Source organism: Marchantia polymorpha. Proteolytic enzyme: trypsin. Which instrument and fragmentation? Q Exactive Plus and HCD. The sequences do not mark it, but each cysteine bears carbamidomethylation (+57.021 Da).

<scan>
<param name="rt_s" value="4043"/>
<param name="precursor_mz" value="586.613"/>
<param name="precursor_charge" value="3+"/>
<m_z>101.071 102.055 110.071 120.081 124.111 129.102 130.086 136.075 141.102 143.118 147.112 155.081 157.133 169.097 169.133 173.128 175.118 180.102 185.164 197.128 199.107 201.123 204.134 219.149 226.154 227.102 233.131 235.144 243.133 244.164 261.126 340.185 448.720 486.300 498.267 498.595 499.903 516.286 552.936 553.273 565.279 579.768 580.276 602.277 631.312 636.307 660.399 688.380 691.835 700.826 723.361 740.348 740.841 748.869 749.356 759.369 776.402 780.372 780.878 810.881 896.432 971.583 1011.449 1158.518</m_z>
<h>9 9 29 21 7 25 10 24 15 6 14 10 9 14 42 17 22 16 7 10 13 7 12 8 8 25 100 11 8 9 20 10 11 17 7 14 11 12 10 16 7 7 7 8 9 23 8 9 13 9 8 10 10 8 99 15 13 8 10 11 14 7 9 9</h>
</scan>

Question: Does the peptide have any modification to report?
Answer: Yes, this peptide carries oxidation on M1.

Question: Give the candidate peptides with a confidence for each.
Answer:
#1 M[Oxidation]LPELFDHQDQNVR | 0.99

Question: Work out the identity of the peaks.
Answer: y1 175.12, y4 516.29, y5 631.31, y6 759.37, y7 896.43, y7++ 448.72, y8 1011.45, y9 1158.52, y9++ 579.77, y10++ 636.31, y11++ 700.83, y12++ 749.36, y12+++ 499.90, b2 261.13, y12-H2O++ 740.35, y12-NH3++ 740.84, b2-CH4SO 197.13, a2 233.13, precursor-CH4SO+++ 565.28, internal PE-CO 199.11, internal PE 227.10, internal EL 243.13, internal LPE 340.19, internal PELFD 602.28, imm. Q 101.07, imm. E 102.06, imm. H 110.07, imm. F 120.08